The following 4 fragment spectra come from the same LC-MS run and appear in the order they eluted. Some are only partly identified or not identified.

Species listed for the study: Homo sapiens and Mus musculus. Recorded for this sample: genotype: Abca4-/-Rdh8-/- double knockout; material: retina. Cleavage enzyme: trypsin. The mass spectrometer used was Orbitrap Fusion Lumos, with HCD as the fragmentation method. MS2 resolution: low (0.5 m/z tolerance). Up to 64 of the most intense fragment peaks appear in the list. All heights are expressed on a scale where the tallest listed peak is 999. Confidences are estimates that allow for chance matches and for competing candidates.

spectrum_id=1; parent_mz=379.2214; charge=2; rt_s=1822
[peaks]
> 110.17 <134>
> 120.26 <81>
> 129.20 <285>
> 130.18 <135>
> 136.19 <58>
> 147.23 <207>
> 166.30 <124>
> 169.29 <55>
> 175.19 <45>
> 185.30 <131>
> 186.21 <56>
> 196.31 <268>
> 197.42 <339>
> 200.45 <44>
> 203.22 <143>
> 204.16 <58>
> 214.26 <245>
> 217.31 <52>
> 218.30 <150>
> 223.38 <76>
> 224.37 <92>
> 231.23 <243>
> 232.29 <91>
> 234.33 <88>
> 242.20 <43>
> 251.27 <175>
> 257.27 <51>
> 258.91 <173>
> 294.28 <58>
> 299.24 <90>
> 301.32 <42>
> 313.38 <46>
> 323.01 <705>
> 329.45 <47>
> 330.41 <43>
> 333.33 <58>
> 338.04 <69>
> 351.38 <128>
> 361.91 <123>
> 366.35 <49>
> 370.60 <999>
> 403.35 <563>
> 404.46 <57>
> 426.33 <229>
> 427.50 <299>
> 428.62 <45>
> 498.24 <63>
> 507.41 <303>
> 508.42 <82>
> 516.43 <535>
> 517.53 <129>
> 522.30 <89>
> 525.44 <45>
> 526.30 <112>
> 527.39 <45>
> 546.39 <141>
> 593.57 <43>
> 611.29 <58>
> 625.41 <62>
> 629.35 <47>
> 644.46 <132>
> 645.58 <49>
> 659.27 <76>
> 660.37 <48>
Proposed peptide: no reliable match

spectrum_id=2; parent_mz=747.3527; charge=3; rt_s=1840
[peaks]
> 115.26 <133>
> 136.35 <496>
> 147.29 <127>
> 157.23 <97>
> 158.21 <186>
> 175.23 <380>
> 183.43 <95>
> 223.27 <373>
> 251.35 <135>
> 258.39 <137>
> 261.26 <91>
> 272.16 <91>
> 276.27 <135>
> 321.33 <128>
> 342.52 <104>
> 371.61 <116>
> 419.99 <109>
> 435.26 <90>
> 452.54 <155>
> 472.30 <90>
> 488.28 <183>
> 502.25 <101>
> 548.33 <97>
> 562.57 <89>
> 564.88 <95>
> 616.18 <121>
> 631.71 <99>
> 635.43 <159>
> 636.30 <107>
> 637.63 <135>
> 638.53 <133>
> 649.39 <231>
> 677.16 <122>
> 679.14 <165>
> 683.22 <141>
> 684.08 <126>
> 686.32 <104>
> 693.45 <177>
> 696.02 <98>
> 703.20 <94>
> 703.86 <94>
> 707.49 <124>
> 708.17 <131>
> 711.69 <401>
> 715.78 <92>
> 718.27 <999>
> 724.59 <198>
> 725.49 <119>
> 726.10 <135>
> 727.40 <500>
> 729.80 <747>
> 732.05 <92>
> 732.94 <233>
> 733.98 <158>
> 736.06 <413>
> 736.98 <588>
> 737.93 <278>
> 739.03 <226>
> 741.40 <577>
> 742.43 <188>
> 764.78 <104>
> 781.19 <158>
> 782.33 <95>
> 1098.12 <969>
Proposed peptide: no peptide assigned

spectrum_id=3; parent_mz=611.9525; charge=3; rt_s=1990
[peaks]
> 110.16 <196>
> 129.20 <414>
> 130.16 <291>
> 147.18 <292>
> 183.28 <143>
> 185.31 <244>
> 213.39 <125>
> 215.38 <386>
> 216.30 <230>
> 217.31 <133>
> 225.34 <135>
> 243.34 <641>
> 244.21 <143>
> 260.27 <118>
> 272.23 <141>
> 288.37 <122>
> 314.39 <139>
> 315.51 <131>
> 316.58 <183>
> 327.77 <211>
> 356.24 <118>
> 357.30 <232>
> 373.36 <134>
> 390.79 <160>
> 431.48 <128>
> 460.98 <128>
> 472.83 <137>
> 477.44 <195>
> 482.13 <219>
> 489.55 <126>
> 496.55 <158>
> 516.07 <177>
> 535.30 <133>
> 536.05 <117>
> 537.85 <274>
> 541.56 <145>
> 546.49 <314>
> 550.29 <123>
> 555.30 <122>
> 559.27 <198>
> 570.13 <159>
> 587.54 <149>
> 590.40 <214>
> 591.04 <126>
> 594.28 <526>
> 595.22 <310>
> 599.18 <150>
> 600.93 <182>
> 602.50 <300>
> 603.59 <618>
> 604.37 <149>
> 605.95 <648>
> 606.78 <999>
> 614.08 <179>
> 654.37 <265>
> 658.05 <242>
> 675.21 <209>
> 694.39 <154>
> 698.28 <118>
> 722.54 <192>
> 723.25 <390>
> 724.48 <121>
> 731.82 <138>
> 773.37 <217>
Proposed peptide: EC[Carbamidomethyl]TEGEHAEHPTVPLK, likely, 70%
Ion assignments: 605.95 (prec-H2O+++); 129.20 (y1-H2O); 147.18 (y1); 654.37 (y6); 658.05 (y12++); 357.30 (y3); 110.16 (immonium H); 722.54 (y13++); 496.55 (y9++); 460.98 (y8++); 591.04 (b10++); 260.27 (y2)

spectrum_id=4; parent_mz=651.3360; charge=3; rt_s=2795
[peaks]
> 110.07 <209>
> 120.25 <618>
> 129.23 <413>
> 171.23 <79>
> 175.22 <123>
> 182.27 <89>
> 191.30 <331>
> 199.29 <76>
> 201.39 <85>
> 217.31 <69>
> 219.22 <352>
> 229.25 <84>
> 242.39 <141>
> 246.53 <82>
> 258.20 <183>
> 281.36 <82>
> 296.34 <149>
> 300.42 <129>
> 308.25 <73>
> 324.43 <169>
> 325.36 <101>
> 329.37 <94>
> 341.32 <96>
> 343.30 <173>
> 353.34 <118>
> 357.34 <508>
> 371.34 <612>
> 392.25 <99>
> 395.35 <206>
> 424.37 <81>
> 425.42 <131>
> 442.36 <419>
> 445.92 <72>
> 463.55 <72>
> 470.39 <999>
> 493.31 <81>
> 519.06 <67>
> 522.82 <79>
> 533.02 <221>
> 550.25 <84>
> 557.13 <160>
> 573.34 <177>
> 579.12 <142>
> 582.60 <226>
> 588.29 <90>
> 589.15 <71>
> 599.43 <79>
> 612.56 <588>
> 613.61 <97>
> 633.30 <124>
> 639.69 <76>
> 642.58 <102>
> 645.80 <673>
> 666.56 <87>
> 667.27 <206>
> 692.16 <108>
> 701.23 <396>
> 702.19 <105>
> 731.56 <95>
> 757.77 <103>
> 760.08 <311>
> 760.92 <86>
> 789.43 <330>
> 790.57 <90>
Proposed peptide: not identified